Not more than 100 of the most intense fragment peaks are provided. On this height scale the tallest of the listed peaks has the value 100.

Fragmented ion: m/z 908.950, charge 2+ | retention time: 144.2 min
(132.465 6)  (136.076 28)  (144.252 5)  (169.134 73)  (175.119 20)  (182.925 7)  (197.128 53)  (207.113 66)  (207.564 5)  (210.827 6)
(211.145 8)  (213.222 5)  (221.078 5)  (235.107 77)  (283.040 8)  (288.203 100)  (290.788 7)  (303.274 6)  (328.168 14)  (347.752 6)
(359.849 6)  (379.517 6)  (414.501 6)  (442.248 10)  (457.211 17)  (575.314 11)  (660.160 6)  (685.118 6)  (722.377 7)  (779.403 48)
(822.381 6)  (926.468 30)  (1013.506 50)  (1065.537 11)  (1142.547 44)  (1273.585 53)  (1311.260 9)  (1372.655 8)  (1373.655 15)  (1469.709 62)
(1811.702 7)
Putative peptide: AYLPVMESFGFTADLR
Conf.: firm
Modified residues: none
Formula: C84H125N19O24S
Cleavages seen: 12 of 15
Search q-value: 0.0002
Observed mass: 1815.885 Da
Order not fixed by the main ion series: A1-Y2, T12-D14
Peaks accounted for: 136.08 = imm. Y; 169.13 = internal-PV-28; 175.12 = y1; 197.13 = internal-PV; 207.11 = a2; 211.15 = internal-LP; 235.11 = b2; 288.20 = y2; 328.17 = internal-PVM; 457.21 = internal-PVME; 575.31 = y5; 722.38 = y6; 779.40 = y7; 926.47 = y8; 1013.51 = y9; 1142.55 = y10; 1273.59 = y11; 1372.66 = y12; 1469.71 = y13

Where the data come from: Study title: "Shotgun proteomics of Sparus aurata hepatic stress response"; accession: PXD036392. The sample is from Sparus aurata. The sample: material: liver; trial: hypoxia; time: 48 h. The digestion used trypsin. The mass spectrometer used for acquisition was Q Exactive.